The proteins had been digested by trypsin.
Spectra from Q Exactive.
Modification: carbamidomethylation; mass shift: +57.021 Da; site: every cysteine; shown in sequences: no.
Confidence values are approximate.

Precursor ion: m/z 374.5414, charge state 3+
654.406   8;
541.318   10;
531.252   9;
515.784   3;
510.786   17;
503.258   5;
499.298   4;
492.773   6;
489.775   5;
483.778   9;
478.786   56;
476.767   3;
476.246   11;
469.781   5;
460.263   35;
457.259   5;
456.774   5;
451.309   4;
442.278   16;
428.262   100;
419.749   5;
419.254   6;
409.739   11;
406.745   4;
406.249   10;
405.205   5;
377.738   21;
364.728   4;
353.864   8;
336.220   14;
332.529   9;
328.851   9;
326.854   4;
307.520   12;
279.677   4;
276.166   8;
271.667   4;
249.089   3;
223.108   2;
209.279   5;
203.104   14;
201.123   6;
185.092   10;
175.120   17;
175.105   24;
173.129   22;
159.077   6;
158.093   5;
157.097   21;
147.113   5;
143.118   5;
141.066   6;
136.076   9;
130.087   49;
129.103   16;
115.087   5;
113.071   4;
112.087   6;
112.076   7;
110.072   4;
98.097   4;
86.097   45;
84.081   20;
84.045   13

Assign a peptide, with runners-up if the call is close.
TTTM[Oxidation]IVQRR
Estimated probability: 99%
Lower-ranked matches: none

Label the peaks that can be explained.
84.045: imm. Q-NH3
86.097: imm. L/I
112.087: imm. R-NH3
158.093: y1-NH3
175.120: y1
185.092: b2-H2O
203.104: b2
279.677: y4++
336.220: y5++
377.738: y6-CH4SO++
409.739: y6++
428.262: y7-CH4SO++
460.263: y7++
478.786: y8-CH4SO++
510.786: y8++
541.318: y4-NH3
654.406: y5-NH3

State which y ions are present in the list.
y1, y4, y5, y6, y7 and y8.